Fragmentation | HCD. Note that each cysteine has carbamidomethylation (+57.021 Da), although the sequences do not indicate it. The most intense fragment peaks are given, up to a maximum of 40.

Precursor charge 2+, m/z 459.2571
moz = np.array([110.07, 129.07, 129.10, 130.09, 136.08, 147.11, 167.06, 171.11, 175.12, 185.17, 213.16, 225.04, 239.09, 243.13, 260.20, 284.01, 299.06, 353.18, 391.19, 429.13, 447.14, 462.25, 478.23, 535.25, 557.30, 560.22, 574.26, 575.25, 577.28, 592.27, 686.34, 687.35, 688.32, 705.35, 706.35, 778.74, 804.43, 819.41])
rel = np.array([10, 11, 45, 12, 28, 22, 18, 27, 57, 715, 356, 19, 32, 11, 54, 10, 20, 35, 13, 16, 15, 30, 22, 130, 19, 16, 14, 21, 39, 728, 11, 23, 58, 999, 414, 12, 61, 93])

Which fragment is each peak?
y1	175.12
y3	391.19
y4	478.23
y5	535.25
y6	592.27
y7	705.35
y7²⁺	353.18
y8	804.43
b2	213.16
y6-H2O	574.26
y6-NH3	575.25
y7-H2O	687.35
y7-NH3	688.32
a2	185.17
internal IG	171.11

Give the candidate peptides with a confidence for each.
LVIGGSSER - high, 99%